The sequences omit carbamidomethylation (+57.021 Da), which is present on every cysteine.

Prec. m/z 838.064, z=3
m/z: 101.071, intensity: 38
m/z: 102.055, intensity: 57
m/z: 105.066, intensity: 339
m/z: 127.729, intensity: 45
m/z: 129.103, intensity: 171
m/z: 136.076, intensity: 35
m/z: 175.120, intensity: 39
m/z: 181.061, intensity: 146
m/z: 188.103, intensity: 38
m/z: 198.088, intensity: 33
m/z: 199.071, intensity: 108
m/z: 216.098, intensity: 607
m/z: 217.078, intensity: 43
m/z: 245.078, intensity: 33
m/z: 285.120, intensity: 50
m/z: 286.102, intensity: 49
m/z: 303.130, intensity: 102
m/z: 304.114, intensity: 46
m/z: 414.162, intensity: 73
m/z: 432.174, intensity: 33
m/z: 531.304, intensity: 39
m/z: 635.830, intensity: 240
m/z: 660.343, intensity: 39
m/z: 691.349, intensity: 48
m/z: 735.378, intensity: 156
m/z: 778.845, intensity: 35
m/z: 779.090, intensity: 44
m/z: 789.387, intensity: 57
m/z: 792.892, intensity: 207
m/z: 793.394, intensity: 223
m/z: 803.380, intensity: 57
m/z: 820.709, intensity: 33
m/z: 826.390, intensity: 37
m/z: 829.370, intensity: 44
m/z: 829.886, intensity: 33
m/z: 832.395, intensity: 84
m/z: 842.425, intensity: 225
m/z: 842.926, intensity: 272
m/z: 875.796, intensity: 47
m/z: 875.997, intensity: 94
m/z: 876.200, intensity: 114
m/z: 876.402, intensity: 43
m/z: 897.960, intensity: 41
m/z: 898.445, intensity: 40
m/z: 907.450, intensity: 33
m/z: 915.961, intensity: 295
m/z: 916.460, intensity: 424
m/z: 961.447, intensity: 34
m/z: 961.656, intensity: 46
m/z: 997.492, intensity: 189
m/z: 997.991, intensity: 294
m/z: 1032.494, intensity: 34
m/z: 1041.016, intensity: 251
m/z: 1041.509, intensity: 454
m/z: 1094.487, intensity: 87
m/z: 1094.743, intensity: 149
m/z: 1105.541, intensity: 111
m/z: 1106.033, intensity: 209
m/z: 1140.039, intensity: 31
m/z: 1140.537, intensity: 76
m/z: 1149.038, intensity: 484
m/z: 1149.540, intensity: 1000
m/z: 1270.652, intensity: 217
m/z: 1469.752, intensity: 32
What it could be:
- SQSESYFVDAQPQQKEEGNKGR (near certain)
Monoisotopic mass: 2511.1626 Da
Intensity explained: 76%
Order not fixed by the main ion series: S1-Q2, A10-Q11, P12-K15, G18-G21
Marked peaks:
101.071  imm Q
102.055  imm E
136.076  imm Y
175.120  y1
188.103  a2
198.088  b2-H2O
199.071  b2-NH3
216.098  b2
285.120  b3-H2O
286.102  b3-NH3
303.130  b3
304.114  internal SES
414.162  b4-H2O
432.174  b4
531.304  y5
635.830  y11^2
660.343  y6
691.349  y12-NH3^2
735.378  y13^2
789.387  y7
792.892  y14^2
793.394  y14^2 isotope
832.395  prec-NH3^3
842.425  y15^2
842.926  y15^2 isotope
907.450  y16-NH3^2
915.961  y16^2
916.460  y16^2 isotope
997.492  y17^2
997.991  y17^2 isotope
1032.494  y18-NH3^2
1041.016  y18^2
1041.509  y18^2 isotope
1140.039  y20-H2O^2
1140.537  y20-NH3^2
1149.038  y20^2
1149.540  y20^2 isotope
1270.652  y11
1469.752  y13

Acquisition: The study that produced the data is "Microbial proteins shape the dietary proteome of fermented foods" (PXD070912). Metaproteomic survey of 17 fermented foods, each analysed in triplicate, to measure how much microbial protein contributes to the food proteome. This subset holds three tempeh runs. Conditions of this sample: material: tempeh; extract: SDS lysate, S-Trap tryptic peptides. Proteins were digested with trypsin. Instrument used: Orbitrap Exploris 480. Fragmentation used: HCD.